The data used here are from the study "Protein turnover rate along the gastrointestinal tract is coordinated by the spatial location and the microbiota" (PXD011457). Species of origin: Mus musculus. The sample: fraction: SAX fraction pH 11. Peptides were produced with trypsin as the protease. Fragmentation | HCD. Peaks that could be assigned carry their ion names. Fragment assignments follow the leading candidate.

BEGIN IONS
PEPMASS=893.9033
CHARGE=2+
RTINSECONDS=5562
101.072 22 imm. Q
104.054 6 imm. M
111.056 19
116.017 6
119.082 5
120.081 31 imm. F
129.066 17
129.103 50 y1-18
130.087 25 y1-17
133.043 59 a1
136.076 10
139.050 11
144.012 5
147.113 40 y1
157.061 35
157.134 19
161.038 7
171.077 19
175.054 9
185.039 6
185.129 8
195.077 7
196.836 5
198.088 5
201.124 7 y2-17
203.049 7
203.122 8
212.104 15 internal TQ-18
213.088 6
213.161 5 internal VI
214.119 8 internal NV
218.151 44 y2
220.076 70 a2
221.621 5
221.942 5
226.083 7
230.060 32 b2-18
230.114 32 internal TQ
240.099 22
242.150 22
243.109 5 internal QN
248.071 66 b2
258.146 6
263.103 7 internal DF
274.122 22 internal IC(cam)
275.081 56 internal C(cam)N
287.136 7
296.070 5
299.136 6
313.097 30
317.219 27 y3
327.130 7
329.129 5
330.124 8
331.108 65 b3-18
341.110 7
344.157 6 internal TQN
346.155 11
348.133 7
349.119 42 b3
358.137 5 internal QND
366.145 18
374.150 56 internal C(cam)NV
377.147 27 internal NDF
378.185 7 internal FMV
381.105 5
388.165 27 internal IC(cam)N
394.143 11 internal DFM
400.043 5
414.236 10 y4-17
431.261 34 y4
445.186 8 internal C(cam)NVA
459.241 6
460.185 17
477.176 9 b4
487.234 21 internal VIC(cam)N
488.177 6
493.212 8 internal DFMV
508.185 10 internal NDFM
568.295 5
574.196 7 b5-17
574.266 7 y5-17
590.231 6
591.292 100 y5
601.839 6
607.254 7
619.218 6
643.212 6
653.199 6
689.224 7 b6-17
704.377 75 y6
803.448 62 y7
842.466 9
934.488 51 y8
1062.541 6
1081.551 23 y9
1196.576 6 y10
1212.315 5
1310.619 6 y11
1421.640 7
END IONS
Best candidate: C(cam)STQNDFMVIC(cam)NVAK (0.99)
PTMs: carbamidomethylation on C1 and carbamidomethylation on C11
Precursor mass error: +4.0 ppm
Matched intensity: 72%
Stretches of unproven order: C1-S2